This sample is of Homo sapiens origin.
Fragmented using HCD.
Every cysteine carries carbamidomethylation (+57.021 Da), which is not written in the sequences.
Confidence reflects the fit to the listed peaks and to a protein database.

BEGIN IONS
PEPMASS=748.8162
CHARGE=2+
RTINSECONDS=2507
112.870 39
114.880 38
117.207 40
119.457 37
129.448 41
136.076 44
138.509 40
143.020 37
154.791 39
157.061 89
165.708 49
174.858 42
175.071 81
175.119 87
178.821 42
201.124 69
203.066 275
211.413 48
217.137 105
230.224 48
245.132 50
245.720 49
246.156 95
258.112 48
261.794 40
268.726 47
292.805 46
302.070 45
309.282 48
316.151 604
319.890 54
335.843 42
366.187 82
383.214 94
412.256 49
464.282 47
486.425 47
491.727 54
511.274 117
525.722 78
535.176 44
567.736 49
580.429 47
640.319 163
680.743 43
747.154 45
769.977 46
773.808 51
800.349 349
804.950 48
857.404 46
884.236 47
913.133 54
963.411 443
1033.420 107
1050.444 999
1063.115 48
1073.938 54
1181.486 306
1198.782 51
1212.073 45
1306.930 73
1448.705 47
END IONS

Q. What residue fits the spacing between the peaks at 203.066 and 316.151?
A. It works out to 113.085, which fits leucine or isoleucine (L/I) (residue mass 113.084).

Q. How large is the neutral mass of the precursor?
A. The neutral mass is 1495.618 Da, from (m/z − 1.00728) × 2.

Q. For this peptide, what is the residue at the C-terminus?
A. Arginine, written R.

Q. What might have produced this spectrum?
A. SDLMSYCEQHAR, near certain, 99%

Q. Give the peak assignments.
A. 1050.44 y8 | 316.15 b3 | 963.41 y7 | 800.35 y6 | 1181.49 y9 | 203.07 b2 | 640.32 y5 | 511.27 y4 | 1033.42 y8-NH3 | 217.14 LM-CO internal | 246.16 y2 | 383.21 y3 | 175.12 y1 | 366.19 y3-NH3 | 175.07 a2 | 525.72 y8 2+ | 245.13 LM internal | 136.08 imm. Y

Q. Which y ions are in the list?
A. y1, y2, y3, y4, y5, y6, y7, y8 and y9.

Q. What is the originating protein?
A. Guanine nucleotide-binding protein G(I)/G(S)/G(O) subunit gamma-7 (GNG7, O60262), residues 33 to 44.

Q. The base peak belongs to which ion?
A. m/z 1050.444: y8, the last 8 residues (SYCEQHAR), charge 1+.

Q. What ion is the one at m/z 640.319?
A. The peak at m/z 640.319 is assigned to y5, which represents the last 5 residues (EQHAR), charge 1+.